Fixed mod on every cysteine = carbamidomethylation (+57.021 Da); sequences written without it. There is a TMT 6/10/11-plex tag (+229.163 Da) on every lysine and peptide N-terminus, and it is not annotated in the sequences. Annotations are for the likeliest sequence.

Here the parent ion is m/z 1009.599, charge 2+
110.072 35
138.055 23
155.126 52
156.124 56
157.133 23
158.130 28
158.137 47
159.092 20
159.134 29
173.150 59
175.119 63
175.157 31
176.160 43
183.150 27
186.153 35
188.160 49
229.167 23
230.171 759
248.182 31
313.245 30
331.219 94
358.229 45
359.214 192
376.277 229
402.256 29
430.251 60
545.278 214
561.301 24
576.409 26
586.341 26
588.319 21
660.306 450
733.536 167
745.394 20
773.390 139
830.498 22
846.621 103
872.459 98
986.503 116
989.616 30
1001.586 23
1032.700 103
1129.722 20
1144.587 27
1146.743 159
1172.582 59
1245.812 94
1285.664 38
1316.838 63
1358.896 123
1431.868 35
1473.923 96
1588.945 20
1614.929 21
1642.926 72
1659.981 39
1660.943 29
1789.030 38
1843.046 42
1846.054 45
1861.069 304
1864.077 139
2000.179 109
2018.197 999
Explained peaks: 376.28 (y1) | 733.54 (y2) | 846.62 (y3) | 1032.70 (y4) | 1146.74 (y5) | 1245.81 (y6) | 1358.90 (y7) | 1473.92 (y8) | 1588.95 (y9) | 1659.98 (y10) | 830.50 (y10(2+)) | 359.21 (b1) | 430.25 (b2) | 545.28 (b3) | 660.31 (b4) | 773.39 (b5) | 872.46 (b6) | 986.50 (b7) | 1172.58 (b8) | 1285.66 (b9) | 1642.93 (b10) | 1129.72 (y5-NH3) | 331.22 (a1) | 402.26 (a2) | 745.39 (a5) | 1144.59 (a8) | 1614.93 (a10) | 2018.20 (parent) | 159.09 (immonium W) | 230.17 (tag ion)
Putative peptide: EADDIVNWLKK (confidence 99%)
Molecular formula: C84[13C]12H155N18[15N]3O25; Calculated mass: 2017.1817 Da; Explained intensity: 73%; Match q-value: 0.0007; Species: Homo sapiens; Observed mass: 2017.183 Da; Residues the ladder does not order: none

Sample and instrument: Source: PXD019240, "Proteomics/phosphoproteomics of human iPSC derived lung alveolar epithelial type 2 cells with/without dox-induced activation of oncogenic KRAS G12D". Origin (species): Homo sapiens. The sample: strain: iPSC line with NKX2-1 GFP and SFTPC tdTomato reporters; material: iPSC-derived alveolar epithelial type 2 cells; genotype: doxycycline-inducible KRAS G12D in AAVS1; extract: whole proteome; tmt mix: doxycycline vs vehicle. Digestion of the proteins employed trypsin. The instrument used was Q Exactive HF-X. The software merged each recognised isotope cluster into one peak at charge 1.